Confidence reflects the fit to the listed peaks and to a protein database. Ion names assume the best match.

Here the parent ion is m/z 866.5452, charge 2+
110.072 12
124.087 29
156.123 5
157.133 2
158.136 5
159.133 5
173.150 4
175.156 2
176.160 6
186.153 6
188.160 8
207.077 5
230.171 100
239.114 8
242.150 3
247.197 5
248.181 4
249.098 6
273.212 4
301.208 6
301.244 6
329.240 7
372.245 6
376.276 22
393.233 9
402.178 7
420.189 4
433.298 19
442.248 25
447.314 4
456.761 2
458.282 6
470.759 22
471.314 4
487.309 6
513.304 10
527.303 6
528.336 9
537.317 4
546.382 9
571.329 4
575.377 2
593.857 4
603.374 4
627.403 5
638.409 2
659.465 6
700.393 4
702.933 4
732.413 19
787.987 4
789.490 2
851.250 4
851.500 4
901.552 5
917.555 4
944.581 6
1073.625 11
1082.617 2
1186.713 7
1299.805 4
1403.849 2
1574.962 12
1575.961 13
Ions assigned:
- cleaved tag, 230.171
- a1, 301.244
- b1, 329.240
- y1, 376.276
- y2, 433.298
- b2, 458.282
- b5++, 537.317
- y3, 546.382
- b6++, 593.857
- y4, 659.465
- y6, 917.555
- b4, 944.581
- b5, 1073.625
- b6, 1186.713
- b7, 1299.805
- y8, 1403.849
Putative peptide: [TMT6plex]-VEK[TMT6plex]EEIIGK[TMT6plex]
Match confidence: very high
Chemical formula: C70[13C]12H141N14[15N]3O22; Calculated monoisotopic mass: 1731.0751 Da; Mass error: +0.4 ppm; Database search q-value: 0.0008; Species: Mus musculus; Observed mass: 1731.076 Da; Stretches of unproven order: none

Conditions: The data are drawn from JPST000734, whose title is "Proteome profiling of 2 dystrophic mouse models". The sample analysed here came from Mus musculus. Experimental condition: strain: C57BL/6 background; material: tibialis anterior muscle; health: mixed: healthy and Duchenne muscular dystrophy models; time: 16 weeks of age; multiplexed genotypes: wild type, mdx, mdx52 (3 mice each); fraction: IEF fraction 71. Proteins were subjected to digestion with trypsin. Spectra were recorded on Q Exactive using HCD fragmentation.